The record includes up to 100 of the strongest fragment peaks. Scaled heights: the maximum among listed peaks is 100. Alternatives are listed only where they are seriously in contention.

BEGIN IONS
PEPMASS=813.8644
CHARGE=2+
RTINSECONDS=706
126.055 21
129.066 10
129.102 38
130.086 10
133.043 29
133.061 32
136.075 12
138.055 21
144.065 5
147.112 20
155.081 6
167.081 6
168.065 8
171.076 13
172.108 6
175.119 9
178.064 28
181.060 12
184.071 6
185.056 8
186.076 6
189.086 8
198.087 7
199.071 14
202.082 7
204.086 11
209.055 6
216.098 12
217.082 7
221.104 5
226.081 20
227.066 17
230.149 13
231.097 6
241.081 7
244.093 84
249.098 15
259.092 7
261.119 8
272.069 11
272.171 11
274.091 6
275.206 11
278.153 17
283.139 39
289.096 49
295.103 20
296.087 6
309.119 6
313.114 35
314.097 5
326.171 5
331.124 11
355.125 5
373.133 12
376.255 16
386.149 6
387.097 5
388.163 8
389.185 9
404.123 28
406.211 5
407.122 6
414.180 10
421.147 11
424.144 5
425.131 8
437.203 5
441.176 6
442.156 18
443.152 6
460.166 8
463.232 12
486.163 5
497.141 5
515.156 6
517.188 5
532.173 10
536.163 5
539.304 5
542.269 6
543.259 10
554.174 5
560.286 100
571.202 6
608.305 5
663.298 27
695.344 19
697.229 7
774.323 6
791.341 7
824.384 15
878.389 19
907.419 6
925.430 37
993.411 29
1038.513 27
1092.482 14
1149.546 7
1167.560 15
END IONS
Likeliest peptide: ESNEELTESCETKK (0.99)
Modifications: none
Mass error: +3.2 ppm
Matched intensity: 26%
Backbone bonds with an ion: 11 of 13
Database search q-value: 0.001
Protein match: Kininogen-1 (KNG1, P01042)
Residues: 331-344
What each peak is:
129.10: y1-H2O
130.09: y1-NH3
147.11: y1
189.09: a2
199.07: b2-H2O
217.08: b2
275.21: y2
313.11: b3-H2O
314.10: b3-NH3
331.12: b3
355.13: int(NEE-H2O)
373.13: int(NEE)
376.26: y3
442.16: b4-H2O
460.17: b4
571.20: b5-H2O
608.31: y5
695.34: y6
824.38: y7
907.42: y8-H2O
925.43: y8
1038.51: y9
1149.55: y10-H2O
1167.56: y10

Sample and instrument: Biological source: Homo sapiens. Formulations dissolved in 50 mM TEAB, reduced with DTT, alkylated with iodoacetamide, trypsin-digested overnight; LC-MS/MS on a Q Exactive. The enzyme used for digestion was trypsin. Run on Q Exactive, fragmented with HCD.